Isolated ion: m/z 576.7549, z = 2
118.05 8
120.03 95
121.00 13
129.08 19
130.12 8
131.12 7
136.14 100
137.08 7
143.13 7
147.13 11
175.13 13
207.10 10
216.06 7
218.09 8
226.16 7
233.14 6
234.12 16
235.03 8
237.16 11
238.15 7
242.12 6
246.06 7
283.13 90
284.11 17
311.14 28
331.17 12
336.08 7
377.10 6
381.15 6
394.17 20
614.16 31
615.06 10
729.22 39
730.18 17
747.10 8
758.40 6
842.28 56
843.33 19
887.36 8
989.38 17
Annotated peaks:
- 147.13: y1
- 234.12: y2
- 394.17: y3
- 614.16: y5
- 729.22: y6
- 842.28: y7
- 989.38: y8
- 311.14: b2
- 129.08: y1-H2O
- 216.06: y2-H2O
- 377.10: y3-NH3
- 283.13: a2
- 120.03: imm F
- 615.06: y5 isotope
- 730.18: y6 isotope
- 843.33: y7 isotope
Peptide call: YFLDGYC[Carbamidomethyl]SK (99%)
Modified residues: carbamidomethylation on C7
Mass error: -0.4 ppm
Cleavages seen: 7 of 8
Neutral mass: 1151.495 Da

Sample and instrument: Species sampled: Plasmodium berghei anka. Recorded for this sample: strain: ANKA. MS2 resolution: low (0.5 m/z tolerance).